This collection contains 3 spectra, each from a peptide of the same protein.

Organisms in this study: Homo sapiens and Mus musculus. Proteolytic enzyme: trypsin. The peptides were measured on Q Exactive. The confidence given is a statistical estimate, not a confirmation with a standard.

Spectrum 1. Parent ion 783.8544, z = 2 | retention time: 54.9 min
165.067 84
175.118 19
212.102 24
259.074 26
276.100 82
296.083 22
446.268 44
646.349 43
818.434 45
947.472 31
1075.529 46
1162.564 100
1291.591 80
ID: M[Oxidation]QESQETAAEGTLR
Estimated probability: 99%
Matched peaks: 175.118 [y1], 212.102 [b2-CH4SO], 259.074 [b2-NH3], 276.100 [b2], 446.268 [y4], 646.349 [y6], 818.434 [y8], 947.472 [y9], 1075.529 [y10], 1162.564 [y11], 1291.591 [y12]

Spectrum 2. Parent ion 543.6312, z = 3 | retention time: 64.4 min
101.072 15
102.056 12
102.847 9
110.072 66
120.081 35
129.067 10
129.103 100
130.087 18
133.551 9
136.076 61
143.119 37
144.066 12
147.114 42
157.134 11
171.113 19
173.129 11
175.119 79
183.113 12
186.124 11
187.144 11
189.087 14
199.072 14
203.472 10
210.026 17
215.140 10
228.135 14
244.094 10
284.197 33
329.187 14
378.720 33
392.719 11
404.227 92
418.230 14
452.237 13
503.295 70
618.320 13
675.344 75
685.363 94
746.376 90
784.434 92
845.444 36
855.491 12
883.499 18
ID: GITRQEVVAGDVGTAR
Estimated probability: 99%
Matched peaks: 101.072 [Imm-Q], 102.056 [Imm-E], 129.067 [internal-AG], 143.119 [a2], 171.113 [b2], 175.119 [y1], 187.144 [internal-IT-CO], 215.140 [internal-IT], 228.135 [internal-VAG], 244.094 [internal-AGD], 392.719 [b7++], 404.227 [y4], 503.295 [y5], 618.320 [y6], 675.344 [y7], 685.363 [b6], 746.376 [y8], 784.434 [b7], 845.444 [y9], 883.499 [b8]

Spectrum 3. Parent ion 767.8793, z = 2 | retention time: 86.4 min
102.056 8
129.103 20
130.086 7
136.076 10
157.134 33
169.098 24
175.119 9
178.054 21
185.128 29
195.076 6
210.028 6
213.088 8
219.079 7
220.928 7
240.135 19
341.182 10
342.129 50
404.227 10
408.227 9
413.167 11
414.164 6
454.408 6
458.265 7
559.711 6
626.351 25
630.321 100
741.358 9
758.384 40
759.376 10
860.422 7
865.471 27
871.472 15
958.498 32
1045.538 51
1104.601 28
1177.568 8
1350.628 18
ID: ALSSMSSLQPEASAR
Estimated probability: 99%
Matched peaks: 102.056 [Imm-E], 157.134 [a2], 175.119 [y1], 185.128 [b2], 219.079 [internal-SM], 341.182 [b4-H2O], 404.227 [y4], 630.321 [y6], 741.358 [y7-NH3], 758.384 [y7], 759.376 [precursor-NH3++], 871.472 [y8], 958.498 [y9], 1045.538 [y10], 1350.628 [y13]

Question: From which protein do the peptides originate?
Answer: Xin actin-binding repeat-containing protein 1 (XIRP1, Q702N8, Homo sapiens).